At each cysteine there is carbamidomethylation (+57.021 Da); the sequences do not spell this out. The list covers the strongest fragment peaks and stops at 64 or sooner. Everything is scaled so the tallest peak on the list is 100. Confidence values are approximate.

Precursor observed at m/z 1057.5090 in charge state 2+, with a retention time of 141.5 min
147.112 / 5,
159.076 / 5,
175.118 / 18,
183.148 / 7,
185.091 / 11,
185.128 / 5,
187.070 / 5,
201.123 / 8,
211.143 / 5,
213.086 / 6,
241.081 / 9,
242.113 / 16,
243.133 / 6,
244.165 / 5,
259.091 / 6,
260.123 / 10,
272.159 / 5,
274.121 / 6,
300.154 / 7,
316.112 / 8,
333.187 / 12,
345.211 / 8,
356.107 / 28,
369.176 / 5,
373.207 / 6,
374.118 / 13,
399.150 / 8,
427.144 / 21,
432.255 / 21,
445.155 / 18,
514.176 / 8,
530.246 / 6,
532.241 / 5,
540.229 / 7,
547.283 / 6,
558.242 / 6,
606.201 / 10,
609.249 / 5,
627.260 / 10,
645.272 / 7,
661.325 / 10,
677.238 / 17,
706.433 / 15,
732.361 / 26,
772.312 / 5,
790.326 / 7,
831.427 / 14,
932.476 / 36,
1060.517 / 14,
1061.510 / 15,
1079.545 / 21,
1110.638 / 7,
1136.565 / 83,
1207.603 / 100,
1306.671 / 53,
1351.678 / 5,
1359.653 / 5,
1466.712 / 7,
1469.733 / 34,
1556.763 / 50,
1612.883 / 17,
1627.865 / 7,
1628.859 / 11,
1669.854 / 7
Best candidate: EEDALSYVAGFTVANDVSAR
P(correct): 0.99
Modifications: none
Molecular formula: C91H140N24O34
Monoisotopic mass: 2112.9964 Da
Precursor error: +3.3 ppm
From protein: Fumarylacetoacetate hydrolase domain containing 2A (FAHD2A, A0A671U587)
Residues: 201-220
Species: Sparus aurata
Stretches of unproven order: S18-A19
Fragment annotation:
147.112 / 5 <unassigned>,
159.076 / 5 <int(SA)>,
175.118 / 18 <y1>,
183.148 / 7 <unassigned>,
185.091 / 11 <unassigned>,
185.128 / 5 <int(AL)>,
187.070 / 5 <int(DA)>,
201.123 / 8 <int(LS)>,
211.143 / 5 <unassigned>,
213.086 / 6 <unassigned>,
241.081 / 9 <b2-H2O>,
242.113 / 16 <unassigned>,
243.133 / 6 <unassigned>,
244.165 / 5 <unassigned>,
259.091 / 6 <b2>,
260.123 / 10 <unassigned>,
272.159 / 5 <int(ALS)>,
274.121 / 6 <unassigned>,
300.154 / 7 <int(DAL)>,
316.112 / 8 <int(EDA)>,
333.187 / 12 <y3>,
345.211 / 8 <unassigned>,
356.107 / 28 <b3-H2O>,
369.176 / 5 <unassigned>,
373.207 / 6 <unassigned>,
374.118 / 13 <b3>,
399.150 / 8 <unassigned>,
427.144 / 21 <b4-H2O>,
432.255 / 21 <y4>,
445.155 / 18 <b4>,
514.176 / 8 <unassigned>,
530.246 / 6 <a5>,
532.241 / 5 <unassigned>,
540.229 / 7 <b5-H2O>,
547.283 / 6 <y5>,
558.242 / 6 <b5>,
606.201 / 10 <unassigned>,
609.249 / 5 <unassigned>,
627.260 / 10 <b6-H2O>,
645.272 / 7 <b6>,
661.325 / 10 <y6>,
677.238 / 17 <unassigned>,
706.433 / 15 <unassigned>,
732.361 / 26 <y7>,
772.312 / 5 <unassigned>,
790.326 / 7 <b7-H2O>,
831.427 / 14 <y8>,
932.476 / 36 <y9>,
1060.517 / 14 <unassigned>,
1061.510 / 15 <unassigned>,
1079.545 / 21 <y10>,
1110.638 / 7 <unassigned>,
1136.565 / 83 <y11>,
1207.603 / 100 <y12>,
1306.671 / 53 <y13>,
1351.678 / 5 <unassigned>,
1359.653 / 5 <unassigned>,
1466.712 / 7 <unassigned>,
1469.733 / 34 <y14>,
1556.763 / 50 <y15>,
1612.883 / 17 <unassigned>,
1627.865 / 7 <unassigned>,
1628.859 / 11 <unassigned>,
1669.854 / 7 <y16>

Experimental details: Sample source (organism): Sparus aurata. The sample: material: skin mucus; treatment: hypoxia. The enzyme used for digestion was trypsin. Acquisition was done on Q Exactive.